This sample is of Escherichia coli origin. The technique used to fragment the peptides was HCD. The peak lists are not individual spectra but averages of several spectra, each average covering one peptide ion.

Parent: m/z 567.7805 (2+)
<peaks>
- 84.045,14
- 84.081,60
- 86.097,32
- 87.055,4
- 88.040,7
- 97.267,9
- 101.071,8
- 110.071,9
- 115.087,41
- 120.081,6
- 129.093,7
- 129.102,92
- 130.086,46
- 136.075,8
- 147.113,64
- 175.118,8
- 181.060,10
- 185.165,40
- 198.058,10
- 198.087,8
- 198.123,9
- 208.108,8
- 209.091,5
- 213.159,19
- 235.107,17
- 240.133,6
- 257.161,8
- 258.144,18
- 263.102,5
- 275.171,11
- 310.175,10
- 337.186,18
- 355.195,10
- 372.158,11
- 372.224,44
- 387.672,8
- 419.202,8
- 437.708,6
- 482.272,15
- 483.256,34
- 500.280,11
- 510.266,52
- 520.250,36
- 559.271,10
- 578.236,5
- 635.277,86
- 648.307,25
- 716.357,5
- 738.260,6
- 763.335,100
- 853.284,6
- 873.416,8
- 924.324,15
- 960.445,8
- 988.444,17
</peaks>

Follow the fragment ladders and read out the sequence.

With m/z 567.7805 and charge 2+, the precursor has a neutral mass of 1133.546 Da.

y ions read from the C-terminal end; the starting point is water plus a proton (19.018):
y1 147.113: +128.095 = K
y2 275.171: +128.058 = Q
y3 372.224: +97.053 = P
y4 500.280: +128.056 = Q
y6 716.357: +216.077 = perhaps C + L/I, or D + T, or E + S (order unknown)
The gap from the last y ion to the whole peptide (MH+) is 418.20, which corresponds to a gap that this step does not resolve

Take a proton (1.007) as the start and read the b series from the N-terminus:
b2 263.102: +262.095 = perhaps D + F, or M + M (order unknown)
b3 419.202: +156.100 = R
b4 520.250: +101.048 = T
b5 635.277: +115.027 = D
b6 763.335: +128.058 = Q
b8 988.444: +225.109 = perhaps P + Q (order unknown)
Step from the final b ion to the whole peptide (MH+ - H2O): 128.10 = K

These singly charged ions give only part of the sequence: <gap 262.095>RTDQPQK.

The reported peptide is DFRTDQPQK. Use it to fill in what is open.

Gap 262.095 -> DF (262.095)
Calculated mass 1133.547 Da; observed 1133.546 Da.

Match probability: 99%
Marked peaks:
84.045,imm. Q-NH3
84.081,imm. K-NH3
88.040,a1
101.071,imm. Q
120.081,imm. F
129.102,y1-H2O
130.086,y1-NH3
147.113,y1
235.107,a2
257.161,y2-H2O
258.144,y2-NH3
263.102,b2
275.171,y2
355.195,y3-NH3
372.224,y3
419.202,b3
482.272,y4-H2O
483.256,y4-NH3
500.280,y4
510.266,y8++
520.250,b4
559.271,precursor-NH3++
635.277,b5
716.357,y6
763.335,b6
960.445,a8
988.444,b8